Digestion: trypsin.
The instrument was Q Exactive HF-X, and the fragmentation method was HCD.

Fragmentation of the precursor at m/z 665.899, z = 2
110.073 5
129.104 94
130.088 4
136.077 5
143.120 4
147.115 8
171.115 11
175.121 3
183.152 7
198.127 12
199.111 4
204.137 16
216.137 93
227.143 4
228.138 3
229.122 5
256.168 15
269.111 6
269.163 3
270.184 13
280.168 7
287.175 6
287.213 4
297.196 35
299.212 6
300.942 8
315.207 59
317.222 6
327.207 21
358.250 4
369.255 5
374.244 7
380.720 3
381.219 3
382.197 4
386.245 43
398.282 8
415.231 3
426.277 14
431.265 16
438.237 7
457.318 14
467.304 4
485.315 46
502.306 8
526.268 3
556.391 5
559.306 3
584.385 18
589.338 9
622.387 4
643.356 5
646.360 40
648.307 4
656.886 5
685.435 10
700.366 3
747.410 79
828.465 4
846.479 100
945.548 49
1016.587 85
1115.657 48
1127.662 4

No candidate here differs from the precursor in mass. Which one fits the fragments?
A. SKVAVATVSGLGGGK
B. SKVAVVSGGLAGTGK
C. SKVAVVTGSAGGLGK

SKVAVVTGSAGGLGK, listed as C.

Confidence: near certain
What each peak is: 129.104 is y1-H2O | 130.088 is y1-NH3 | 143.120 is int. VA-CO | 147.115 is y1 | 171.115 is int. VA | 198.127 is b2-H2O | 199.111 is b2-NH3 | 204.137 is y2 | 216.137 is b2 | 228.138 is int. GGL | 270.184 is int. VAV | 287.213 is a3 | 297.196 is b3-H2O | 299.212 is y3-H2O | 315.207 is b3 | 317.222 is y3 | 358.250 is a4 | 369.255 is int. VAVV | 374.244 is y4 | 386.245 is b4 | 398.282 is int. KVAV | 415.231 is y10-NH3^2 | 431.265 is y5 | 457.318 is a5 | 467.304 is b5-H2O | 485.315 is b5 | 502.306 is y6 | 556.391 is a6 | 584.385 is b6 | 589.338 is y7 | 622.387 is y14^2 | 646.360 is y8 | 656.886 is precursor-H2O^2 | 685.435 is b7 | 747.410 is y9 | 828.465 is y10-H2O | 846.479 is y10 | 945.548 is y11 | 1016.587 is y12 | 1115.657 is y13 | 1127.662 is b13